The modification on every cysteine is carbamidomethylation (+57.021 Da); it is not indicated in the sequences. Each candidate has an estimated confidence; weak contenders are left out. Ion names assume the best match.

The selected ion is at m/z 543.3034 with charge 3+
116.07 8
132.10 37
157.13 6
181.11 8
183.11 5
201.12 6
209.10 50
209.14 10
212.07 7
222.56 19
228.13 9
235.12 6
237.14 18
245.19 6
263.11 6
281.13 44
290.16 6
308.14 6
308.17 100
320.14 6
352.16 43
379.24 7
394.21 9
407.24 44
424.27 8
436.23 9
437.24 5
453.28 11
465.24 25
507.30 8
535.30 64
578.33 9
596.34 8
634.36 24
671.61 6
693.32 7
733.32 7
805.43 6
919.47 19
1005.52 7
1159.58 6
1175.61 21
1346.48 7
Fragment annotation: {"132.10": "y1 +L", "245.19": "y2 +L", "453.28": "y4 +HA", "308.17": "b3 +VAH", "407.24": "b4 +V", "535.30": "b5 +Q", "1175.61": "b11", "290.16": "b3-H2O", "379.24": "a4", "181.11": "internal-AH-CO", "209.10": "internal-AH", "209.14": "internal-HV-CO", "228.13": "internal-VQ", "237.14": "internal-HV", "436.23": "internal-AHVQ"}
Putative peptide: VAHVQIGNNLEHALL (90%)
Modified residues: none | Share of listed intensity explained: 55% | Cleavages seen: 6 of 14 | Source protein: CBS domain-containing protein (B4122_4633, A0A164YIV8) | Precursor neutral mass: 1626.888 Da

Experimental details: The sample under study is from Bacillus subtilis subsp. subtilis str. 168. Sample conditions: strain: 168; material: affinity pull-down eluate; extract: SDS-PAGE gel band, in-gel trypsin digest. The proteins were cleaved with trypsin. The data were collected using HCD fragmentation.